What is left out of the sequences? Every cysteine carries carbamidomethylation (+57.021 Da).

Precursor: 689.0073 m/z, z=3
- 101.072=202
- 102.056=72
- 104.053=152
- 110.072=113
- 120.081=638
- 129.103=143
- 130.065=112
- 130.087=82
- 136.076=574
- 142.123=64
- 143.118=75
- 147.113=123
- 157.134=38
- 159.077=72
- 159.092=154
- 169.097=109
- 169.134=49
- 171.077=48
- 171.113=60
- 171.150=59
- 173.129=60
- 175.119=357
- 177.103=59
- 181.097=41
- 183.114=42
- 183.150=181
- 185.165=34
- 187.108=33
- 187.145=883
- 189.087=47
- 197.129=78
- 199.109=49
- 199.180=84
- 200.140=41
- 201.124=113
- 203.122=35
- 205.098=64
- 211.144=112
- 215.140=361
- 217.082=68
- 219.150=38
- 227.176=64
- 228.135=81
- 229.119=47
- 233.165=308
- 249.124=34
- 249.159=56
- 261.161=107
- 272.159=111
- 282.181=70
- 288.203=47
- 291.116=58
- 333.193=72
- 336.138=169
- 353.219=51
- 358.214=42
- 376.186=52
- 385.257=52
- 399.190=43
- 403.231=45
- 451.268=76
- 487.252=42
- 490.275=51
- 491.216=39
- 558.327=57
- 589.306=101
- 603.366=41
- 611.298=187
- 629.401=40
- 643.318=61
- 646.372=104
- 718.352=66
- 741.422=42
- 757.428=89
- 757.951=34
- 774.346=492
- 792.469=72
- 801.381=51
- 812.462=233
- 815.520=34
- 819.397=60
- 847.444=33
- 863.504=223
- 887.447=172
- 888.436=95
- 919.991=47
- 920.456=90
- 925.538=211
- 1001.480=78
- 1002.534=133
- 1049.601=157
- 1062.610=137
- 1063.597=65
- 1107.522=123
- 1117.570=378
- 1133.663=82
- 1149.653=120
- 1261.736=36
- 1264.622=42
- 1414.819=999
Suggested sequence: ITPIFEEQGYIYCYIR (0.99)
Mods: only the fixed ones
Chemical formula: C97H141N21O27S
Calculated mass: 2064.0026 Da
Share of listed intensity explained: 31%
Bonds covered: 7 of 15
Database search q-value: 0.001
Measured neutral mass: 2064.000 Da
Order taken from the database: I1-T2, P3-Q8, G9-Y10, I11-Y12
Explained peaks:
Q immonium	101.072
E immonium	102.056
F immonium	120.081
Y immonium	136.076
y1	175.119
a2	187.145
b2-H2O	197.129
b2	215.140
y2	288.203
PIF internal	358.214
y3	451.268
PIFE internal	487.252
y4	611.298
y6	887.447
y8	1107.522

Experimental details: Species sampled: Trypanosoma brucei. Sample details: material: cells; time: bloodstream form. Proteolytic enzyme: trypsin. Acquired on Q Exactive. Fragment m/z values are singly charged equivalents where a charge could be assigned, and as recorded otherwise.